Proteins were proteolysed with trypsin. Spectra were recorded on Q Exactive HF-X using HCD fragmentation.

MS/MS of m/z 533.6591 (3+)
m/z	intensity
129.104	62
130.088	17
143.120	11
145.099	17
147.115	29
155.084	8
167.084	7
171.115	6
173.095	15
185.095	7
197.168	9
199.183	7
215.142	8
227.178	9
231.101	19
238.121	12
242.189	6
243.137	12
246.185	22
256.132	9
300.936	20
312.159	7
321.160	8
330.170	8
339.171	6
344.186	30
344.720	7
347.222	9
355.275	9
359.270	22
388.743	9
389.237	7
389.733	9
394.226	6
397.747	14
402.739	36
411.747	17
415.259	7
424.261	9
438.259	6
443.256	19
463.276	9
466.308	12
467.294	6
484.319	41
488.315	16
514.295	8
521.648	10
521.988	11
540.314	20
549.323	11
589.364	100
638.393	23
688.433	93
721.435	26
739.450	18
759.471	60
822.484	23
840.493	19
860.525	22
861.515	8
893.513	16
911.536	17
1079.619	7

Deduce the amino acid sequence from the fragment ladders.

The precursor, m/z 533.6591 with charge state 3+, has neutral mass 1597.955 Da.

Starting from water plus a proton (19.018), the y series reads from the C-terminus:
y1 147.115: +128.097 = K
y2 246.185: +99.070 = V
y3 359.270: +113.085 = L/I
y4 488.315: +129.045 = E
y5 589.364: +101.049 = T
y6 688.433: +99.069 = V
y7 759.471: +71.038 = A
y8 860.525: +101.054 = T
Spacing between the final y ion and MH+: 738.44 = residues not identified by this step

b-ion series, N-terminus onward, starting at 1.007 (a proton):
b2 242.189: +241.182 = possibly K + L/I
b3 355.275: +113.086 = L/I
b4 484.319: +129.044 = E
b6 638.393: +154.074 = possibly G + P
b7 739.450: +101.057 = T
b8 840.493: +101.043 = T
b9 911.536: +71.043 = A

From these steps alone: [241.182 Da]LE[154.074 Da]TTAVTELVK. I and L are not distinguished.

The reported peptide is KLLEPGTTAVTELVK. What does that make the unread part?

The gap of 241.182 is KL, calculated 241.179.
The gap of 154.074 is PG, calculated 154.074.
Its calculated mass is 1597.929 Da, and the precursor gives 1597.955.

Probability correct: 0.99
Identified fragments: 129.104: y1-H2O; 130.088: y1-NH3; 143.120: internal AV-CO; 145.099: internal TA-CO; 147.115: y1; 155.084: internal PG; 171.115: internal AV; 173.095: internal TA; 199.183: internal LL-CO; 215.142: internal LE-CO; 227.178: internal LL; 231.101: internal TE; 238.121: internal PGT-H2O; 242.189: b2; 243.137: internal LE; 246.185: y2; 256.132: internal PGT; 312.159: internal VTE-H2O; 330.170: internal VTE; 344.186: internal TEL; 344.720: y6(2+); 355.275: b3; 359.270: y3; 411.747: b8-H2O(2+); 443.256: internal VTEL; 466.308: b4-H2O; 467.294: b4-NH3; 484.319: b4; 488.315: y4; 549.323: y11-H2O(2+); 589.364: y5; 638.393: b6; 688.433: y6; 721.435: b7-H2O; 739.450: b7; 759.471: y7; 822.484: b8-H2O; 840.493: b8; 860.525: y8; 893.513: b9-H2O; 911.536: b9